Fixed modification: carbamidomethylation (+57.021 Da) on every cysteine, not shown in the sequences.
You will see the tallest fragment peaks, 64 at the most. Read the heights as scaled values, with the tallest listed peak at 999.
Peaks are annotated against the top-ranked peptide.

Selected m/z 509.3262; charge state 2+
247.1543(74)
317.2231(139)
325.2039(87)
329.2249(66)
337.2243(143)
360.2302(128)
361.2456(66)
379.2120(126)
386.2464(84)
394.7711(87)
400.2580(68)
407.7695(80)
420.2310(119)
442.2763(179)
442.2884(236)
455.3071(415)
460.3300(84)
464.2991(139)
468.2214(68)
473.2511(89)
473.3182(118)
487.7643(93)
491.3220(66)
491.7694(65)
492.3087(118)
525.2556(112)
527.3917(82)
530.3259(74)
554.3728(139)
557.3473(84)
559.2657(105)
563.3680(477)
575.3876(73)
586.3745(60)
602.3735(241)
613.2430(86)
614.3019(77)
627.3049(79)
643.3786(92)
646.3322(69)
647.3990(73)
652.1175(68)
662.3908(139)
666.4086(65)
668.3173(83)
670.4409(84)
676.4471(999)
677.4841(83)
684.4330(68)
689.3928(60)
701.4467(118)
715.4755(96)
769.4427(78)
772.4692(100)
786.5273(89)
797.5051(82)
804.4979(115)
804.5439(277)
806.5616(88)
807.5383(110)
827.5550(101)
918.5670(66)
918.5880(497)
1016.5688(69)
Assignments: 317.22 [y3], 464.30 [y4], 563.37 [y5], 676.45 [y6], 804.54 [y7], 918.59 [y8], 455.31 [b4], 554.37 [b5], 701.45 [b6], 407.77 [b7²⁺], 797.51 [b7-NH3], 360.23 [int IVF], 473.32 [int IVFI]
Potential peptides:
1. VNKIVFIGK	99%
Modified residues: none
Monoisotopic mass: 1016.6383 Da
Share of listed intensity explained: 43%
Cleavages seen: 7 of 8
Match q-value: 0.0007
Observed mass: 1016.638 Da
Order not shown by the fragments: G8-K9

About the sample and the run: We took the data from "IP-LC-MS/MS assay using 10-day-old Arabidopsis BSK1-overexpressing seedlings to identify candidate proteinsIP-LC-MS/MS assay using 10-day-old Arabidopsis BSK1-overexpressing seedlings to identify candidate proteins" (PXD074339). The sample under study is from Arabidopsis thaliana. Recorded for this sample: material: seedlings; time: 10 days; extract: anti-GFP immunoprecipitation. Proteolysis was carried out with trypsin. Spectra from timsTOF Pro, fragmentation method CID.